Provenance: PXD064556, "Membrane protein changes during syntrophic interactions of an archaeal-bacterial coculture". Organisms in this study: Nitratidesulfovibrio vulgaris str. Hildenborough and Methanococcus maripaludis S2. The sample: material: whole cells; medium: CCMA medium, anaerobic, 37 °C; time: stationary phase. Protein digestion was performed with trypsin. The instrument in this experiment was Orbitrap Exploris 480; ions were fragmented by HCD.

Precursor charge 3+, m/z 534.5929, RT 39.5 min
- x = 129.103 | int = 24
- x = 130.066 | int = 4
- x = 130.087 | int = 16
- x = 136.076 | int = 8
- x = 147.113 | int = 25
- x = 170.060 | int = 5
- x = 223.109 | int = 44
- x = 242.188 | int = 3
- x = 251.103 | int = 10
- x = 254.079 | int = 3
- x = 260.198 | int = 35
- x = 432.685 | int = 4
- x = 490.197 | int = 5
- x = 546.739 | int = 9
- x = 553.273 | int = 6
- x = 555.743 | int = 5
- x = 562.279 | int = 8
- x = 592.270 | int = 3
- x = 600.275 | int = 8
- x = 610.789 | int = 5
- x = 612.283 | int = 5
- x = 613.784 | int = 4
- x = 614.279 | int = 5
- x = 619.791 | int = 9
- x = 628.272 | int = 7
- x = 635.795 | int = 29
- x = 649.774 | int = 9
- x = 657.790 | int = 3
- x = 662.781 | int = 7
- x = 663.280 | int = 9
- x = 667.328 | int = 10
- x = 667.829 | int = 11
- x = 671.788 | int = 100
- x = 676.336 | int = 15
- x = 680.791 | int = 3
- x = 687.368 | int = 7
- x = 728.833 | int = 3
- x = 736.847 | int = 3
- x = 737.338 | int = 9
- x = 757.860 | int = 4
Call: SYIDWIVPNTDLK with a calcium ion in place of two protons (+37.947 Da) (unlocalised) [0.90]
Measured neutral mass: 1600.757 Da
Ions assigned:
* 147.113 = y_1 +K
* 260.198 = y_2 +L
* 687.368 = y_6
* 619.791 = y_10++
* 676.336 = y_11++ +I
* 757.860 = y_12++ +Y
* 251.103 = b_2 +SY
* 129.103 = y_1-H2O
* 130.087 = y_1-NH3
* 242.188 = y_2-H2O
* 610.789 = y_10-H2O++
* 667.328 = y_11-H2O++
* 223.109 = a_2
* 136.076 = imm Y
* 667.829 = y_11-H2O++ M+1